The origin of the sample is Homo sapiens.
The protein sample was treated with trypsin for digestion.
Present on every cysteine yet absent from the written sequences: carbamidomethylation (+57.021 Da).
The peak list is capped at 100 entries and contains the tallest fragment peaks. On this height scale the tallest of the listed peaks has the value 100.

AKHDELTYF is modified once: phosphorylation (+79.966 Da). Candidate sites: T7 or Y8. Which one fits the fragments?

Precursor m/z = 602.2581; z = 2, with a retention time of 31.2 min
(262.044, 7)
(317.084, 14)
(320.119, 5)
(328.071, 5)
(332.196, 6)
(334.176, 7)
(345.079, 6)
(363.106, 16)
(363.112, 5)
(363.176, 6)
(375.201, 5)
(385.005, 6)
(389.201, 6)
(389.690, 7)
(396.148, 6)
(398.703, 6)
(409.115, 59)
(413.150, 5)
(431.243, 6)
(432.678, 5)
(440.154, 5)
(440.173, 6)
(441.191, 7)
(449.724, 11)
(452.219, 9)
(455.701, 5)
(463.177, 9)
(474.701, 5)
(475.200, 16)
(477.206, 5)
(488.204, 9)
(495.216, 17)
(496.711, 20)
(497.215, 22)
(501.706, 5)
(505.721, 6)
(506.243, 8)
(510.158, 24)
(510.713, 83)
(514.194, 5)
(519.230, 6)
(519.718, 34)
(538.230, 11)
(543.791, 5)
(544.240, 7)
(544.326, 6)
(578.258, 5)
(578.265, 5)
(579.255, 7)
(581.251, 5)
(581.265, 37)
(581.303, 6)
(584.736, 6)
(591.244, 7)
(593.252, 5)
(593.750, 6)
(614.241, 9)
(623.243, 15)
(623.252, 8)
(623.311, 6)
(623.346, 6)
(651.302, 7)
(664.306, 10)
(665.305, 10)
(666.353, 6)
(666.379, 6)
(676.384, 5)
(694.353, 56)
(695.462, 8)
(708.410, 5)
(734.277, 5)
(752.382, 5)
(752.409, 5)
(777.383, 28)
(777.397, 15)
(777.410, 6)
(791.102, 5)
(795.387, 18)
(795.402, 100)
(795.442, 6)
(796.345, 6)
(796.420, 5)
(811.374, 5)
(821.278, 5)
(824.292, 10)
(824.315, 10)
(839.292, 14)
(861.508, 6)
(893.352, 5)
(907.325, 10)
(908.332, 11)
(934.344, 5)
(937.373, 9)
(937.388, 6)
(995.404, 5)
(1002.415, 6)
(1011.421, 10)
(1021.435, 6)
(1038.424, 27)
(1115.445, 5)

y2 at 409.115 and b7 at 795.402 will fit Y8 but will not fit T7. Result: site Y8, AKHDELTY(ph)F.

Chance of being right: 99%
Assignments: 409.12 is y2, 510.16 is y3, 623.25 is y4, 452.22 is b4, 581.27 is b5, 694.35 is b6, 795.40 is b7, 1038.42 is b8, 519.72 is b8++, 734.28 is y5-H2O, 1115.45 is y8-NH3, 777.38 is b7-H2O, 389.20 is b7-H2O++, 389.69 is b7-NH3++, 510.71 is b8-H2O++, 666.35 is a6, 593.25 is prec-H2O++, 593.75 is prec-NH3++, 495.22 is internal HDEL